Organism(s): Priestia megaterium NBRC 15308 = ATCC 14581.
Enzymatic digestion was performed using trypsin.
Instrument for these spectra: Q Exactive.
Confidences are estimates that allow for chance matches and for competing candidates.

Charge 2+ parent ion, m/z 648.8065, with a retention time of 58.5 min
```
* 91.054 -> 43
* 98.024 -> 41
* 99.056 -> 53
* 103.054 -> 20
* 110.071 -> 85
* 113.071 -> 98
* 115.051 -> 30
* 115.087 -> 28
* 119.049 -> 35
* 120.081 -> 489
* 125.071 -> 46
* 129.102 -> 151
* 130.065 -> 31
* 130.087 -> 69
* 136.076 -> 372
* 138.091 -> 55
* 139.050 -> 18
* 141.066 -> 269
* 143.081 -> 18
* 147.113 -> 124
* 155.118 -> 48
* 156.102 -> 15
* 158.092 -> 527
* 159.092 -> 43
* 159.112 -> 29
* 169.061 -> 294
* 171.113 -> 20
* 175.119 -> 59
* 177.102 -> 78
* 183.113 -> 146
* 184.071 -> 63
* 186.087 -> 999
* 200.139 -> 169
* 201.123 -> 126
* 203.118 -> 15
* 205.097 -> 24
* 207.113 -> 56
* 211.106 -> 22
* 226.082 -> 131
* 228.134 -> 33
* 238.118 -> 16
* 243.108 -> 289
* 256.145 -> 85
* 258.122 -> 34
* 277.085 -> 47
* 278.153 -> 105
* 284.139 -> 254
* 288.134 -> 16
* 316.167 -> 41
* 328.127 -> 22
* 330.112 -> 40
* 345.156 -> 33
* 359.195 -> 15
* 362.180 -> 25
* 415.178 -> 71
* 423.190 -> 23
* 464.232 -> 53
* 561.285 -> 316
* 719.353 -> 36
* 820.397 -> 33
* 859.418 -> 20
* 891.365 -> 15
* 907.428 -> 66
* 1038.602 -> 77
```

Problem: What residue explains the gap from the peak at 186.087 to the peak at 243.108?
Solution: The gap comes to 57.021. The residue that fits is glycine (G), residue mass 57.021.

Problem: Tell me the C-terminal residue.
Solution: That is lysine (K).

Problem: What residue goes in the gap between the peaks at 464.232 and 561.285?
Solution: The gap comes to 97.053. The residue that fits is proline (P), residue mass 97.053.

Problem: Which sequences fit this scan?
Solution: NAGFSTGTPWMK
Certainty: very high

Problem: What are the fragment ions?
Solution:
ion	m/z
y1 +K	147.11
y2 +M	278.15
y3 +W	464.23
y4 +P	561.29
y6 +GT	719.35
y7 +T	820.40
y8 +S	907.43
b2 +NA	186.09
b3 +G	243.11
y1-18	129.10
y1-17	130.09
b2-17	169.06
b3-17	226.08
a2	158.09
GF-28 internal	177.10
GF internal	205.10
PW-28 internal	256.15
PW internal	284.14
PWM internal	415.18
imm F	120.08
imm W	159.09

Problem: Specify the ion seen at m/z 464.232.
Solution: m/z 464.232 is assigned as y3, that is, the last 3 residues (WMK), charge 1+.

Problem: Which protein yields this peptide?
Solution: Alpha-glucosidase (gsj, A0A0B6ALM8), residues 425 to 436.

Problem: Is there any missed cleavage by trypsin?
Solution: No, none.

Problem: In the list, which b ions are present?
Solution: b2 and b3.